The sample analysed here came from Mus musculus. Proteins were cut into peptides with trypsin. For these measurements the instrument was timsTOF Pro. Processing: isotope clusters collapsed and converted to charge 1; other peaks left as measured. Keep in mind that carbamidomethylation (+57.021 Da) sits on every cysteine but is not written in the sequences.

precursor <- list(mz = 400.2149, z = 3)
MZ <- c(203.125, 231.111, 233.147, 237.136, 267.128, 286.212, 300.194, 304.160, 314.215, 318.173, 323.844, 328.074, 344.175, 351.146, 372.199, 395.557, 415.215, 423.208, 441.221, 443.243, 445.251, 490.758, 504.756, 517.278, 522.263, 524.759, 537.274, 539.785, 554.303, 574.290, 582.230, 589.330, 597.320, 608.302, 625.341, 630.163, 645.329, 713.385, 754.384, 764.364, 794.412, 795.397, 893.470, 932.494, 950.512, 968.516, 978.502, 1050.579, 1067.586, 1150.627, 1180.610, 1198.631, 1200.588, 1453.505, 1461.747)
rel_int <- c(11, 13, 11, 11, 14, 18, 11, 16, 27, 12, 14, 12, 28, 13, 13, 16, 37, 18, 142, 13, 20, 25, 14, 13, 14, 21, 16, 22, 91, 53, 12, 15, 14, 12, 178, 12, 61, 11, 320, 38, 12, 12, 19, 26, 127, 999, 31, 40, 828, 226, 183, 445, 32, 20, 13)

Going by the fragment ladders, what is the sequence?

With a charge of 3+, the precursor at m/z 400.2149 amounts to 1197.623 Da as a neutral molecule.

The y series is read from the C-terminus and starts from water plus a proton (19.018):
y2 304.160: +285.142 = possibly E + R, or V + W (order not shown)
y3 441.221: +137.061 = H
y4 554.303: +113.082 = L/I
y5 625.341: +71.038 = A
y6 754.384: +129.043 = E
y 968.516: +214.132 = possibly L/I + T (order not shown)
y 1067.586: +99.070 = V
Gap between the last y ion and the whole peptide (MH+): 131.04 = M

From the N-terminus, the b series, with one proton (1.007) as its origin:
b 445.251: +444.244 = unidentified residues
b 574.290: +129.039 = E
b 645.329: +71.039 = A

Reading, N- to C-terminus: MV[gap 214.132]EALH[gap 285.142] (unresolved stretches are given as masses). I and L are not distinguished.

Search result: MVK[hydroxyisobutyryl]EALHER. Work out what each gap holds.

214.132 Da is K[hydroxyisobutyryl], whose residues add up to 214.132.
285.142 Da is ER, whose residues add up to 285.144.
Whole peptide: calculated 1197.618 Da, measured 1197.623.

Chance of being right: 90%
Peak annotations: y7 968.52; y8 1067.59; precursor 1198.63; y6 754.38; y5 625.34; y3 441.22; y7-H2O 950.51; y4 554.30; b5 645.33; b4 574.29; b3 445.25; y3-H2O 423.21; y2 304.16; y4-NH3 537.27